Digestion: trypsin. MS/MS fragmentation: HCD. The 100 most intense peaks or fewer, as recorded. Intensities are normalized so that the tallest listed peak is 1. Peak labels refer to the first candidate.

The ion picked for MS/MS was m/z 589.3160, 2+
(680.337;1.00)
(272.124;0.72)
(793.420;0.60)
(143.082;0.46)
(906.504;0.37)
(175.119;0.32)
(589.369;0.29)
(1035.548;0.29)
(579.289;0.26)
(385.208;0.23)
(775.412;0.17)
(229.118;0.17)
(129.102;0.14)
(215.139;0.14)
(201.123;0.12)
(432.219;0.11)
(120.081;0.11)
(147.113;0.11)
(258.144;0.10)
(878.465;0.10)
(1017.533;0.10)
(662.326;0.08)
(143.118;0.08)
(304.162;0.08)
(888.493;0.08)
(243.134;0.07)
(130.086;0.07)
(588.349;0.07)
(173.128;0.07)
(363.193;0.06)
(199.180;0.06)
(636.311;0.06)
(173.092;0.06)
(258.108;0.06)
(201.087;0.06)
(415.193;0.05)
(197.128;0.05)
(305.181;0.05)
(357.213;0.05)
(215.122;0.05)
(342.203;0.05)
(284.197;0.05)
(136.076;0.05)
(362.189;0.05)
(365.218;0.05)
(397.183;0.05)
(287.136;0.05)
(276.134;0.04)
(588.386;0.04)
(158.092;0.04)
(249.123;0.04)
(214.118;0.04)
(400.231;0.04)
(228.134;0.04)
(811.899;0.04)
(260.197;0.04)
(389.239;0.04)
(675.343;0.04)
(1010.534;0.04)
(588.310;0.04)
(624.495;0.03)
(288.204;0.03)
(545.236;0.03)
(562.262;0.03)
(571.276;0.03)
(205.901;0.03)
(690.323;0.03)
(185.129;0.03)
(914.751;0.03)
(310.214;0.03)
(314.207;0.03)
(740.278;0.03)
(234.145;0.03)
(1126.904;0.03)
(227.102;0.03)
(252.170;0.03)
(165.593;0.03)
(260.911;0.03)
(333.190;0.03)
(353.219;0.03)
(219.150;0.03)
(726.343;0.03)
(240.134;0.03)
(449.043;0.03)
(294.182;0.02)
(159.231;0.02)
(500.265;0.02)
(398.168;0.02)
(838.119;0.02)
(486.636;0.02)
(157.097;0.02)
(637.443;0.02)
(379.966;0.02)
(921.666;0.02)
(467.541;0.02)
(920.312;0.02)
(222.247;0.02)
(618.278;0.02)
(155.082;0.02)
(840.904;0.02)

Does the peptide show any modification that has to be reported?
Yes: carbamylation on the N-terminus.

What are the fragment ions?
imm F = 120.081, b1 = 143.082, y1-NH3 = 158.092, y1 = 175.119, internal-LT-H2O = 197.128, internal-LT = 215.139, internal-EL = 243.134, internal-TF = 249.123, internal-QE = 258.108, b2 = 272.124, internal-FQ = 276.134, y2-NH3 = 287.136, y2 = 304.162, a3 = 357.213, b3 = 385.208, y3-NH3 = 415.193, y3 = 432.219, y4-NH3 = 562.262, y4 = 579.289, y5-H2O = 662.326, y5 = 680.337, y6-H2O = 775.412, y6 = 793.420, y7-H2O = 888.493, y7 = 906.504, y8-H2O = 1017.533, y8 = 1035.548

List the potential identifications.
[+43.0058]-VELLTFQER
Reliability: 99%

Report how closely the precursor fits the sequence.
The m/z should be 589.3142 in theory, so the error is +3.0 ppm.

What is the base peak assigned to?
m/z 680.337 represents y5, namely the last 5 residues (TFQER), charge 1+.

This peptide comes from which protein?
Caspase recruitment domain-containing protein 11 (CARD11, Q9BXL7), residues 171 to 179.

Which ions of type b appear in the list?
b1, b2 and b3.